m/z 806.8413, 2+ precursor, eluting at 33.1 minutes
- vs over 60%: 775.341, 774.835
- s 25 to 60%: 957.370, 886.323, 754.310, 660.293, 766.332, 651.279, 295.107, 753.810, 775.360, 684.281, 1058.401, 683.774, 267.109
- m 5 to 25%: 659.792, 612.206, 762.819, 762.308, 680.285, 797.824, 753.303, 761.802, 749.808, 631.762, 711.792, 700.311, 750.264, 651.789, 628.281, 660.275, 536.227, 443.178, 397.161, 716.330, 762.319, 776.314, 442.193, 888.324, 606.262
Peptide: MYFLTAHHC(cam)GM(ox)GTA (0.95)
Calculated mass: 1611.6632 Da
Source protein: Protease 1 (P15636)
Residues the ladder does not order: M1-Y2, F3-L4, C9-G12
Identified fragments: {"295.11": "b(2)", "612.21": "y(6)", "659.79": "y(12)++", "660.29": "y(12)++ isotope", "711.79": "b(12)++", "753.30": "b(13)-H2O++", "762.32": "b(13)++", "762.82": "b(13)++ isotope", "774.84": "precursor-CH4SO++", "775.34": "precursor-CH4SO++ isotope", "797.82": "precursor-H2O++", "886.32": "y(8)", "957.37": "y(9)", "1058.40": "y(10)"}

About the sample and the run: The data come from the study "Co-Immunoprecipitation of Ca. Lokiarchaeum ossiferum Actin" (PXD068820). Sample species: Candidatus Lokiarchaeum ossiferum. The sample: material: formaldehyde-crosslinked cell lysate; treatment: anti-Lokiactin antibody pull-down; extract: immunoprecipitation, on-bead digest. The digest was prepared with trypsin. These spectra were measured on timsTOF HT.